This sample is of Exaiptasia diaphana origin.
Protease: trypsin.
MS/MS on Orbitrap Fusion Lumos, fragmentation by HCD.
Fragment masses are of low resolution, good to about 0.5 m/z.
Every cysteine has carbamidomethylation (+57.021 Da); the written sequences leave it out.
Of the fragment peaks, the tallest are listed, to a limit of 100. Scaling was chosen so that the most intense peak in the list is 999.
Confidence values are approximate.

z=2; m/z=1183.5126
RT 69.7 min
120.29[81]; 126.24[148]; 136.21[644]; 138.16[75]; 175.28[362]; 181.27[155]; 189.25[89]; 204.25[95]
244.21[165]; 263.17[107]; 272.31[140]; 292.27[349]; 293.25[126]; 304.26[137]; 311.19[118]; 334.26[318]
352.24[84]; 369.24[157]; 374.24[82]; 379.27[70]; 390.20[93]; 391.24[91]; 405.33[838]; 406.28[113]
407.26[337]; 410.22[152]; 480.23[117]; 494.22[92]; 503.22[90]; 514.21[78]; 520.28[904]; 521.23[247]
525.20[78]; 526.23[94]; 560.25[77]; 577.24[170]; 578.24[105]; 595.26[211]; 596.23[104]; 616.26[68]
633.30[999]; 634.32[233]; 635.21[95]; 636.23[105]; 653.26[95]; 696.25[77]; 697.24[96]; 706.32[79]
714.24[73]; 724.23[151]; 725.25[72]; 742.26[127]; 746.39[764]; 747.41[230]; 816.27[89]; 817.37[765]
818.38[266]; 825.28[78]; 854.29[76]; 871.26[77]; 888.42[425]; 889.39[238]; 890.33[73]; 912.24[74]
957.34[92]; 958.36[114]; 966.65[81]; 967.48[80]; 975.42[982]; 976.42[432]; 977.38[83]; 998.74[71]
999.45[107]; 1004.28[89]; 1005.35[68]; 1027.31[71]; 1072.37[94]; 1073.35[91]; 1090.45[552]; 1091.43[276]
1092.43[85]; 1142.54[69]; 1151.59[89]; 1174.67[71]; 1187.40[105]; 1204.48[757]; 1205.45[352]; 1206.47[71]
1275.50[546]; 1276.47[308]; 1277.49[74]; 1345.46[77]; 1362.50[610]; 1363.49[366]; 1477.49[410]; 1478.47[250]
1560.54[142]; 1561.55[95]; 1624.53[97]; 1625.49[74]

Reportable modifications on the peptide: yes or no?
Yes, the following: oxidation on M7.

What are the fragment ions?
405.33 y3 +TER, 520.28 y4 +D, 633.30 y5 +L, 746.39 y6 +L, 817.37 y7 +A, 888.42 y8 +A, 975.42 y9 +S, 1090.45 y10 +D, 1204.48 y11 +N, 1275.50 y12 +A, 1362.50 y13 +S, 1477.49 y14 +D, 1624.53 y15 +M[Oxidation], 352.24 b3 +TSY, 480.23 b4 +Q, 595.26 b5 +D, 742.26 b6 +F, 1004.28 b8 +M[Oxidation]D, 503.22 y4-NH3, 616.26 y5-NH3, 958.36 y9-NH3, 1345.46 y13-NH3, 577.24 b5-H2O, 724.23 b6-H2O, 871.26 b7-H2O, 714.24 a6, 1174.67 precursor-H2O++, 136.21 immonium Y, 406.28 y3 13C, 521.23 y4 13C, 596.23 b5 13C, 634.32 y5 13C, 747.41 y6 13C, 818.38 y7 13C, 976.42 y9 13C, 1005.35 b8 13C, 1205.45 y11 13C, 1363.49 y13 13C, 1625.49 y15 13C

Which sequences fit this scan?
TSYQDFM[Oxidation]DSANDSAALLDTER
How sure: 0.99
Also possible: none in contention

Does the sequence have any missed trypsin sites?
None were missed.